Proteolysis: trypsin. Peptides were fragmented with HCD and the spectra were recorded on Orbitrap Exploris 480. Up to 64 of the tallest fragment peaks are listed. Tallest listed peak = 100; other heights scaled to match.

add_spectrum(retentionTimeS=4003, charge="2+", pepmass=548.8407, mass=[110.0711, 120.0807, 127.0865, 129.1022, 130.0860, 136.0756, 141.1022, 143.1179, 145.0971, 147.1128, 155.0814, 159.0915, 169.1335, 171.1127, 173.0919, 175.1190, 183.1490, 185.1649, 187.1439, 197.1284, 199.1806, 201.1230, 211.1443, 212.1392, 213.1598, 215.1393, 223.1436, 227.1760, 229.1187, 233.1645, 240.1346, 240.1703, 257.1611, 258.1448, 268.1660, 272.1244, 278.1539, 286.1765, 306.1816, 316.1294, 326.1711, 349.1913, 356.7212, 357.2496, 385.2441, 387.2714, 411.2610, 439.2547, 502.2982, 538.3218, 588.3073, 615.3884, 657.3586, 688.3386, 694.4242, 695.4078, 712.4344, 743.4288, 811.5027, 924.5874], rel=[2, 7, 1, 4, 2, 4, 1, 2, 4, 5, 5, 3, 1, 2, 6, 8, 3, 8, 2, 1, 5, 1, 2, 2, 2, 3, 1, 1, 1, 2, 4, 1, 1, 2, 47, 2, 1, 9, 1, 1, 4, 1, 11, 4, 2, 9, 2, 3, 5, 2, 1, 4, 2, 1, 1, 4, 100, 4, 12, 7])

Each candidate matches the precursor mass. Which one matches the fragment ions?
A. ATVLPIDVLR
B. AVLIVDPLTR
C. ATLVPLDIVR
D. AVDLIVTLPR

Candidate C. Matches (b and y ions) = 9 for A, 2 for B, 11 for C and 3 for D.

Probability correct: 99%
Peak labels:
712.4344,y_6
268.1660,b_3-H2O
811.5027,y_7
356.7212,y_6(2+)
286.1765,b_3
387.2714,y_3
175.1190,y_1
185.1649,int. LV-CO
924.5874,y_8
173.0919,b_2
502.2982,y_4
155.0814,b_2-H2O
326.1711,int. PLD
357.2496,a_4
695.4078,y_6-NH3
615.3884,y_5
145.0971,a_2
439.2547,int. PLDI
183.1490,int. PL-CO
215.1393,int. TL
213.1598,int. LV
538.3218,int. PLDIV
411.2610,int. TLVP
385.2441,b_4
211.1443,int. PL
187.1439,int. TL-CO
197.1284,int. VP
201.1230,int. LD-CO
694.4242,y_6-H2O
169.1335,int. VP-CO
229.1187,int. LD
257.1611,y_2-NH3